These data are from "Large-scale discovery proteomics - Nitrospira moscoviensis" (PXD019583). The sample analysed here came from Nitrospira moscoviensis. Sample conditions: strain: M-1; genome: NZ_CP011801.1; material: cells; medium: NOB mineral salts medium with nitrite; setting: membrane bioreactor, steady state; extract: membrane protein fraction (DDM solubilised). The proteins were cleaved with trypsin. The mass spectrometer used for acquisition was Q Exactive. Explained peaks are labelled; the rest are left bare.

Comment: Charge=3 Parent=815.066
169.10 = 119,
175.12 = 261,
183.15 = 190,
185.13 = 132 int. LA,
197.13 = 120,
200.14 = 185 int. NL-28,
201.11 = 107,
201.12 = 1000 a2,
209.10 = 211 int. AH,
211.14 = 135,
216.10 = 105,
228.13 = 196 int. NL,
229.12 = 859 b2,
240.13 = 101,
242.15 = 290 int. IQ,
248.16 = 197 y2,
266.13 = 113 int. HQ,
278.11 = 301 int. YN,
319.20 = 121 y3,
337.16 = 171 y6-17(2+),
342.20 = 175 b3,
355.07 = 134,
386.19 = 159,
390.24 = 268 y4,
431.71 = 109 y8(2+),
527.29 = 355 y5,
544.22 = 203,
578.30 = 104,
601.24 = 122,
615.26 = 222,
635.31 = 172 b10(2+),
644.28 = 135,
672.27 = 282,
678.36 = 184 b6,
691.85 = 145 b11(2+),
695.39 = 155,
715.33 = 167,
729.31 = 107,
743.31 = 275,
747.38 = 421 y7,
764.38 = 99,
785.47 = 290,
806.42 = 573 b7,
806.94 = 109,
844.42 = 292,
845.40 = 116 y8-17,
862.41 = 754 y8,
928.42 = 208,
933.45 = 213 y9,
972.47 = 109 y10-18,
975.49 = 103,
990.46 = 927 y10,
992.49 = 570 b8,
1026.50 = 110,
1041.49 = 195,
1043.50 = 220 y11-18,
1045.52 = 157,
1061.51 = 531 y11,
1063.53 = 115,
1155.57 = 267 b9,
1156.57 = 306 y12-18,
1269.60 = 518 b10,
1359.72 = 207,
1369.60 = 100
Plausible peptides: {"DLIQAHQWYNLAGAN(deam)GYHAATK": 0.99}
Modifications: deamidation on N15
Elemental formula: C110H159N31O33
Explained intensity: 67%
Cleavages seen: 16 of 21
Measured neutral mass: 2442.176 Da
Order not fixed by the main ion series: D1-L2, Q4-H6, G16-Y17, T21-K22